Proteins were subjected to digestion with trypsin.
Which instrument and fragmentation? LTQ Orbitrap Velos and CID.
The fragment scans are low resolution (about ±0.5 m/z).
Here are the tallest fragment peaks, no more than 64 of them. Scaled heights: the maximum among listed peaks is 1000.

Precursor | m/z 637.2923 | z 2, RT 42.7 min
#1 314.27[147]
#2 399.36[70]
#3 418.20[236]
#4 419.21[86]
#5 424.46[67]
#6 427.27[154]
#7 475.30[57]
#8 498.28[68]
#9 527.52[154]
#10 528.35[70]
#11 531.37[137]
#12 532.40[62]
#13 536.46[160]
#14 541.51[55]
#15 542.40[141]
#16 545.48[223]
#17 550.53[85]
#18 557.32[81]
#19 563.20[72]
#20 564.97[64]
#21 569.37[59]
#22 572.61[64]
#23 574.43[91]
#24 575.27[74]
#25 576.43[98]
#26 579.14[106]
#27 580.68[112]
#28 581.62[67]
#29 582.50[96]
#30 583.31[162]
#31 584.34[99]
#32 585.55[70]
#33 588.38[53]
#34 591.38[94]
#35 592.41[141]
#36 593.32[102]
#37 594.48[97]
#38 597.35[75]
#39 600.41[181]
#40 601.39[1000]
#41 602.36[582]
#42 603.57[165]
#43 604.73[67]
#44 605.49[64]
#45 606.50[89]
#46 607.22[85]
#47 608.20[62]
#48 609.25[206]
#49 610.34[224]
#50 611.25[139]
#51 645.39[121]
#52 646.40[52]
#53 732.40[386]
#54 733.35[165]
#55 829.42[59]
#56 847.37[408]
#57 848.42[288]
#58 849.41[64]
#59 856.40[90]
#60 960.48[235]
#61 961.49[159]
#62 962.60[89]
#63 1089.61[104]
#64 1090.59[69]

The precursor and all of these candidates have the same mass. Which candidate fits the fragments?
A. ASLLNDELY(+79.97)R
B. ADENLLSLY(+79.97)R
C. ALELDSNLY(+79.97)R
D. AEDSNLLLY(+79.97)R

C, ALELDSNLY(+79.97)R. Matched ions (b and y): 4 for A, 4 for B, 14 for C and 4 for D.

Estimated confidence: 0.99
Fragment matches:
| m/z | ion |
|---|---|
| 418.20 | y2 +Y(+79.97)R |
| 531.37 | y3 +L |
| 645.39 | y4 +N |
| 732.40 | y5 +S |
| 847.37 | y6 +D |
| 424.46 | y6^2 |
| 960.48 | y7 +L |
| 1089.61 | y8 +E |
| 545.48 | y8^2 |
| 314.27 | b3 +ALE |
| 427.27 | b4 +L |
| 542.40 | b5 +D |
| 856.40 | b8 +SNL |
| 829.42 | y6-H2O |
| 399.36 | a4 |
| 601.39 | a6 or y9^2 |
| 419.21 | y2 M+1 |
| 532.40 | y3 M+1 |
| 646.40 | y4 M+1 |
| 733.35 | y5 M+1 |
| 848.42 | y6 M+1 |
| 961.49 | y7 M+1 |
| 1090.59 | y8 M+1 |